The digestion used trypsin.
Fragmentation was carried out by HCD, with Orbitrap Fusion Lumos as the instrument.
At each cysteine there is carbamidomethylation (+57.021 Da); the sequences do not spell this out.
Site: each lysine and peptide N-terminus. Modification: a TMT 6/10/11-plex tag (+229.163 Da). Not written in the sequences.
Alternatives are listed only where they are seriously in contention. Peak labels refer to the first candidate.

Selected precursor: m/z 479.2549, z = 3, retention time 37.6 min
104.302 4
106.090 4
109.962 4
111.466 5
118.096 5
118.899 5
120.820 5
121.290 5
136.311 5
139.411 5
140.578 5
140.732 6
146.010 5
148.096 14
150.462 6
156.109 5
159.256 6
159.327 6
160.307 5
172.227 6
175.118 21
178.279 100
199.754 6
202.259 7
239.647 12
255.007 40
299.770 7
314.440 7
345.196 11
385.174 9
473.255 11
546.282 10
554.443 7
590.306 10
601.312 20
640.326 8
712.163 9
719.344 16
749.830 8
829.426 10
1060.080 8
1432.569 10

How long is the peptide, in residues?
9 residues in total.

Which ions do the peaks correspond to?
- y(1), 175.118
- y(3)^2+, 239.647
- b(1), 345.196
- b(2), 473.255
- y(8)^2+, 546.282
- y(4)-NH3, 590.306
- b(3), 601.312
- y(5)-NH3, 719.344
- b(5), 829.426

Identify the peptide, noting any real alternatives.
DQQVEEFRR (99%)

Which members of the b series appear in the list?
b1, b2, b3 and b5.

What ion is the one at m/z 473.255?
The peak at m/z 473.255 is b(2): the first 2 residues (DQ), charge 1+.

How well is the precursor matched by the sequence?
Using the theoretical m/z of 479.2546, one obtains an error of +0.7 ppm.